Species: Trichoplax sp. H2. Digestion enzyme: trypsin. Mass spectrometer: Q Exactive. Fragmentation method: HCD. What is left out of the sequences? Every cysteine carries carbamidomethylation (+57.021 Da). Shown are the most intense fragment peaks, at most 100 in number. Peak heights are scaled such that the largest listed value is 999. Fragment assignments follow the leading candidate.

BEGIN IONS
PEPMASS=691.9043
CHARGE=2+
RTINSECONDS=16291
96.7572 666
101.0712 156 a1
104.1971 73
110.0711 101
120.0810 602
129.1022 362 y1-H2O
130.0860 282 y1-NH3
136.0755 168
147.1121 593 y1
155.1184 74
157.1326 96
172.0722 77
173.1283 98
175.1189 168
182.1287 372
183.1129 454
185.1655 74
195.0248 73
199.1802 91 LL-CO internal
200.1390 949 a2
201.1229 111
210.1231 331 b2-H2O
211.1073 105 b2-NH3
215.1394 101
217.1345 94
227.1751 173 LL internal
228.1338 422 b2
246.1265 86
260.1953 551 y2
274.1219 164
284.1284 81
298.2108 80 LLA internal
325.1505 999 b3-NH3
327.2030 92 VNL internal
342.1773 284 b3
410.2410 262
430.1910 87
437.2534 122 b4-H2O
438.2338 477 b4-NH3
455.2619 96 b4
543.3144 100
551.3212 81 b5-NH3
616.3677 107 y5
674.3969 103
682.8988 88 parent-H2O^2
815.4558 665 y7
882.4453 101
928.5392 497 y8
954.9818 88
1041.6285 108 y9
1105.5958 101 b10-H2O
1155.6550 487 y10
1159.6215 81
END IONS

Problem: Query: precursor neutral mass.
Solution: Neutral mass = 2 × (m/z − 1.00728) = 1381.794 Da.

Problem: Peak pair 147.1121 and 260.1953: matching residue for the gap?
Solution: For a gap of 113.0832, the match is leucine or isoleucine (L/I), with residue mass 113.0841.

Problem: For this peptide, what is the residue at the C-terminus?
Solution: It is lysine (K).

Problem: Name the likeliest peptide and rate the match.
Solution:
1) QVNLLAQLQDLK: confident, 99%

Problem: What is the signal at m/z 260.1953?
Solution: m/z 260.1953 is identified as y2, representing the last 2 residues (LK), charge 1+.

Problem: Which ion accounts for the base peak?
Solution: m/z 325.1505: b3-NH3, the first 3 residues (QVN), charge 1+ after loss of ammonia.

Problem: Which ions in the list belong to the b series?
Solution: b2, b3 and b4.

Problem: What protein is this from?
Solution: AIMP2 thioredoxin-like domain-containing protein (TRIADDRAFT_62144, B3SCY8, Trichoplax adhaerens), residues 63 to 74.